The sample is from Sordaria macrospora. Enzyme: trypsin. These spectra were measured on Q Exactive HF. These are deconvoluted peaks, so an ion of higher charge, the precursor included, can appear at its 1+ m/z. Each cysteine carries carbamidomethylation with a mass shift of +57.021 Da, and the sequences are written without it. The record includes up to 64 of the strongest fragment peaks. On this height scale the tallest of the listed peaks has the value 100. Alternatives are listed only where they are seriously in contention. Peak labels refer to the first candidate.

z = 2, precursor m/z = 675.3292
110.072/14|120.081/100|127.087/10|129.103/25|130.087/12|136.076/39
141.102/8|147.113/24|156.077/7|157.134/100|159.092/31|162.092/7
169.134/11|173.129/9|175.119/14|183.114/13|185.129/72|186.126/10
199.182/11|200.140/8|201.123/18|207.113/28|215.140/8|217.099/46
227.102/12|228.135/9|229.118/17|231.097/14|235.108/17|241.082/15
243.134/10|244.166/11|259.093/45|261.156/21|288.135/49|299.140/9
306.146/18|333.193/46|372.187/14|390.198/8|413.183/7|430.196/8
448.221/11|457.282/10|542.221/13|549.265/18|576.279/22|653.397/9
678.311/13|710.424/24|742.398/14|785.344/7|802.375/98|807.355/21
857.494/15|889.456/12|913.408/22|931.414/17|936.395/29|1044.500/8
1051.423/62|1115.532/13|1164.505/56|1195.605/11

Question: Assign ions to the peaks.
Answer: y1 +K at 147.113; y2 +N at 261.156; y3 +E at 390.198; y4 +W at 576.279; y6 +PE at 802.375; y7 +E at 931.414; y8 +L at 1044.500; y9 +A at 1115.532; b2 +FS at 235.108; b3 +A at 306.146; y1-H2O at 129.103; y1-NH3 at 130.087; y3-H2O at 372.187; y6-NH3 at 785.344; y7-H2O at 913.408; y9-H2O^2+ at 549.265; b2-H2O at 217.099; b3-H2O at 288.135; a2 at 207.113; int. PEW at 413.183; imm(F) at 120.081; imm(W) at 159.092

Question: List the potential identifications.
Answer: {"FSALEPEWENK": "90%"}

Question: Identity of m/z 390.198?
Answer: The peak at m/z 390.198 is the ion y3, which here means the last 3 residues (ENK), charge 1+.

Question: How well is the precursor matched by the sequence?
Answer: Error in ppm: +10.3 (calculated m/z 675.3222).

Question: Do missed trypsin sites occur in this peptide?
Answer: It has none.